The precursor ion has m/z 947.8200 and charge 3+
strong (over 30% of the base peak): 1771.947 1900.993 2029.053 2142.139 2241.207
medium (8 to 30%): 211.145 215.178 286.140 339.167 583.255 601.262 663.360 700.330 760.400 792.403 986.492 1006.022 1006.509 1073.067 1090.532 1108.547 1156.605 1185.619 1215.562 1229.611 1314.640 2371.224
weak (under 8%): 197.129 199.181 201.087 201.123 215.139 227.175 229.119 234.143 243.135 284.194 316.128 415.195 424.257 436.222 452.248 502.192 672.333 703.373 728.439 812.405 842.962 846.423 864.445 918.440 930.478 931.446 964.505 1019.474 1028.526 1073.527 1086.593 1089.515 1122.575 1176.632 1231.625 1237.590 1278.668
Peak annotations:
| m/z | ion |
|---|---|
| 436.222 | y4 |
| 703.373 | y7 +PGL |
| 760.400 | y8 +G |
| 1156.605 | y11 +PLW |
| 842.962 | y16++ |
| 1771.947 | y17 +S |
| 1900.993 | y18 +E |
| 2029.053 | y19 +Q |
| 2142.139 | y20 +I |
| 2241.207 | y21 +V |
| 1185.619 | y22++ +E |
| 1278.668 | y23++ +W |
| 286.140 | b3 +VGE |
| 601.262 | b5 +WE |
| 700.330 | b6 +V |
| 1006.022 | y19-H2O++ |
| 1006.509 | y19-NH3++ |
| 1176.632 | y22-H2O++ |
| 583.255 | b5-H2O |
| 672.333 | a6 |
| 197.129 | internal TL-H2O |
| 201.123 | internal EV-CO |
| 211.145 | internal PL |
| 215.139 | internal TL |
| 229.119 | internal EV |
| 316.128 | internal EW |
| 415.195 | internal WEV |
| 502.192 | internal GEWE |
Peptide: VGEWEVIQESGTTLRPLWGPGLTGMK (prob. 0.90)
Theoretical neutral mass: 2840.4531 Da
Protein match: Ubiquitin carboxyl-terminal hydrolase (usp5, Q1MT86)
Residues: 302-327
Species: Danio rerio
Residues the ladder does not order: V1-E3, G11-R15, P16-W18, P20-L22, T23-K26

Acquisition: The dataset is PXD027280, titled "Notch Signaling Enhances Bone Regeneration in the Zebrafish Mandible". The analysed material came from Danio rerio. Experimental condition: material: regenerating mandible tissue. The digestion used trypsin. Instrument used: Q Exactive HF. The peak lists were processed by MaxQuant, which moves fragments of known charge to their 1+ m/z.